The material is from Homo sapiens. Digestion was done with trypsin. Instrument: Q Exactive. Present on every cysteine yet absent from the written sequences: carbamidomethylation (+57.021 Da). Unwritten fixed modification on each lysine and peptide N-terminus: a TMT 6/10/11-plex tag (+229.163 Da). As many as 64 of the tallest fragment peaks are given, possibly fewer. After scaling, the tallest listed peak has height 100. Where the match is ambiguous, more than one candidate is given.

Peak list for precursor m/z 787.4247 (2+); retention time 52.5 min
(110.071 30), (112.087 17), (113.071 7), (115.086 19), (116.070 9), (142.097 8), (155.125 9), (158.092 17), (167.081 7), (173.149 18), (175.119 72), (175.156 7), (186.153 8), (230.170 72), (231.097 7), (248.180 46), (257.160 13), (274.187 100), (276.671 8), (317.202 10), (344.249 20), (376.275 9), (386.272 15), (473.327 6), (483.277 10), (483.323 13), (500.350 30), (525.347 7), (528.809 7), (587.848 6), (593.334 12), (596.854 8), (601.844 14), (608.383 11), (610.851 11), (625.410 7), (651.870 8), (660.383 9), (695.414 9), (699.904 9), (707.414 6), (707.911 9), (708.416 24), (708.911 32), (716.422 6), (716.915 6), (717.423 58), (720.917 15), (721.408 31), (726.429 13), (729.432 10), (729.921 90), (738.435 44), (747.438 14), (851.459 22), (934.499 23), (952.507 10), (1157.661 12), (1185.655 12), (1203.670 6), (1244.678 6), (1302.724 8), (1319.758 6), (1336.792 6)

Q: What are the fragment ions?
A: 175.119 is y1; 274.187 is y2; 851.459 is y7; 386.272 is b1; 158.092 is y1-NH3; 257.160 is y2-NH3; 934.499 is y8-H3PO4; 525.347 is b2-NH3; 625.410 is b3-H3PO4; 601.844 is b8-H3PO4++; 738.435 is p-H3PO4++; 112.087 is R-NH3 immonium; 230.170 is intact tag

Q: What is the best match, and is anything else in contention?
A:
  RRT[+79.9663]FSLTEVR - 90%

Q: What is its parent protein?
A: Chromosome-associated kinesin KIF4A (KIF4A, O95239), residues 797 to 806.